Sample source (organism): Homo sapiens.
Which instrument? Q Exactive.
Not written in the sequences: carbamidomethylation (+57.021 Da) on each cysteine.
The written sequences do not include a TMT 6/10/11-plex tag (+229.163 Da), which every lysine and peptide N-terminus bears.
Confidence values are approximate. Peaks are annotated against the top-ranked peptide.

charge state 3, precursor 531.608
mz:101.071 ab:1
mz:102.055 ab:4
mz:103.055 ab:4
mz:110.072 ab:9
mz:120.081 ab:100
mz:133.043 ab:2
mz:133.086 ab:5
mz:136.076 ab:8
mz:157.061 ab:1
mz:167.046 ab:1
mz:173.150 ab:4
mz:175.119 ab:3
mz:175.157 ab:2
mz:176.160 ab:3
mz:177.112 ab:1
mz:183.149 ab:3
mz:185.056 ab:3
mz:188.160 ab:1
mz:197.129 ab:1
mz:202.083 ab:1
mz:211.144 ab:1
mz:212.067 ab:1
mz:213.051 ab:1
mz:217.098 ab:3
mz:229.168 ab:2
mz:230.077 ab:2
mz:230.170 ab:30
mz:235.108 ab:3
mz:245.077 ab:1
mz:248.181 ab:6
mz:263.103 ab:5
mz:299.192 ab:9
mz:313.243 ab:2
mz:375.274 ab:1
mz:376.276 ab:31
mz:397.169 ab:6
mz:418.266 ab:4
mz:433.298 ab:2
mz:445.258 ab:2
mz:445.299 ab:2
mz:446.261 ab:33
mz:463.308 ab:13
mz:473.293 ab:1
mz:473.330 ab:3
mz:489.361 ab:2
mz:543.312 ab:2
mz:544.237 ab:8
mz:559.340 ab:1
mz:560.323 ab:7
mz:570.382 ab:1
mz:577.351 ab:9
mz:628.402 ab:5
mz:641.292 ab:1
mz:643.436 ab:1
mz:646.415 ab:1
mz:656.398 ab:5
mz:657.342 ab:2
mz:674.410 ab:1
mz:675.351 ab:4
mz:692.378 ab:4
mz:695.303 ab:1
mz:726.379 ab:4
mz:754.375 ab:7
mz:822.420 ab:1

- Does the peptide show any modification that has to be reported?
  Affirmative: phosphorylation on S1.

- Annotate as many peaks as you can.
  376.276: y1; 463.308: y2; 577.351: y3; 692.378: y4; 397.169: b1; 544.237: b2; 641.292: b3; 754.375: b4; 445.299: y2-H2O; 559.340: y3-H2O; 560.323: y3-NH3; 675.351: y4-NH3; 822.420: y5-NH3; 446.261: b2-H3PO4; 543.312: b3-H3PO4; 656.398: b4-H3PO4; 726.379: a4; 183.149: PL-CO internal; 202.083: NS internal; 211.144: PL internal; 230.077: DN internal; 235.108: FD-CO internal; 263.103: FD internal; 120.081: immonium F; 230.170: whole tag

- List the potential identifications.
  S[Phospho]FPLFDNSK
Confidence: high

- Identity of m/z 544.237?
  The identity of the m/z 544.237 peak is b2: the first 2 residues (SF), charge 1+.

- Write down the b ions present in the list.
  b1, b2, b3 and b4.